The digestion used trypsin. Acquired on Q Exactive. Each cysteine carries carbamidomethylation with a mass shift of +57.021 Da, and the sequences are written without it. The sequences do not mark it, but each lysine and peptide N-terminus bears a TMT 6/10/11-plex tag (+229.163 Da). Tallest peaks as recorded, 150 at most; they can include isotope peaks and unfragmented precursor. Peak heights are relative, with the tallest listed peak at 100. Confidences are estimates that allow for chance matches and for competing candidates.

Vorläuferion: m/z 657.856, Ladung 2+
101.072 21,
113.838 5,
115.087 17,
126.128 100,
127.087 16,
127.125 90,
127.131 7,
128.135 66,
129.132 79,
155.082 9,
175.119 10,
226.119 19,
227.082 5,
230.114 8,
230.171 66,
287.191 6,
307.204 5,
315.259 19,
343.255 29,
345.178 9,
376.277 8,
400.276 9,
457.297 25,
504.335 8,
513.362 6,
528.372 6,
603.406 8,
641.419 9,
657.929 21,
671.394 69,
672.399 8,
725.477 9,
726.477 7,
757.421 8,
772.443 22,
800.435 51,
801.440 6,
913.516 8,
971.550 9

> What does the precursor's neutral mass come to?
1313.697 Da, i.e. (m/z − 1.00728) × 2.

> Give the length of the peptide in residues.
10 residues in total.

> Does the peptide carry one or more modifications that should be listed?
No modifications to list.

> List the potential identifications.
- INVDEIGPQT: 99%

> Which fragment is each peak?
{"101.072": "Imm-Q", "126.128": "reporter", "127.087": "internal GP-CO", "127.125": "reporter", "127.131": "reporter", "128.135": "reporter", "129.132": "reporter", "155.082": "internal GP", "226.119": "internal PQ", "230.114": "y2-H2O", "230.171": "intact tag", "315.259": "a1", "343.255": "b1", "345.178": "y3", "457.297": "b2", "528.372": "a3", "671.394": "b4", "672.399": "b4 isotope", "772.443": "a5", "800.435": "b5", "801.440": "b5 isotope", "913.516": "b6"}

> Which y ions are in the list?
y3.

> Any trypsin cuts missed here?
Count: 0.